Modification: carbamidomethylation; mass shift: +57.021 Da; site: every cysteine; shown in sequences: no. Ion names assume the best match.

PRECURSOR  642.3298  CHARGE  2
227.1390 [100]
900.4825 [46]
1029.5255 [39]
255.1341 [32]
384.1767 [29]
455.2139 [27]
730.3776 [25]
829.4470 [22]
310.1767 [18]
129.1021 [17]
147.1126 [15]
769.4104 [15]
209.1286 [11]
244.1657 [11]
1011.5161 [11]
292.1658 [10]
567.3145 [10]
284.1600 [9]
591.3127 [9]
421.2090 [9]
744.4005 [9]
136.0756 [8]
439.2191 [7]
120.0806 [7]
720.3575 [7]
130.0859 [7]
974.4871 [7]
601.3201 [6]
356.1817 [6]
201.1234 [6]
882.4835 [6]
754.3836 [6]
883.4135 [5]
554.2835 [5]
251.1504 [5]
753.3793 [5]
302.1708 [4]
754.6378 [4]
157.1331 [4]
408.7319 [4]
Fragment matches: {"147.1126": "y1", "310.1767": "y2", "439.2191": "y3", "567.3145": "y4", "730.3776": "y5", "829.4470": "y6", "900.4825": "y7", "1029.5255": "y8", "255.1341": "b2", "384.1767": "b3", "455.2139": "b4", "554.2835": "b5", "974.4871": "b8", "129.1021": "y1-H2O", "130.0859": "y1-NH3", "292.1658": "y2-H2O", "421.2090": "y3-H2O", "1011.5161": "y8-H2O", "227.1390": "a2", "356.1817": "a3", "136.0756": "Imm-Y"}
Matches: {"[Delta:H(2)C(2)]-DLEAVYKEYK": "good"}
PTMs: an acetaldehyde adduct on the N-terminus; Explained intensity: 77%; Cleavages seen: 8 of 9; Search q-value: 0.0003; Residues the ladder does not order: D1-L2

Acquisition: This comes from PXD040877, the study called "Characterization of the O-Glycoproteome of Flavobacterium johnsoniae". Source organism: Flavobacterium johnsoniae UW101. Sample conditions: strain: UW101; extract: SDS-PAGE gel bands, trypsin digest. Proteolysis: trypsin. Measured on Orbitrap Fusion Lumos.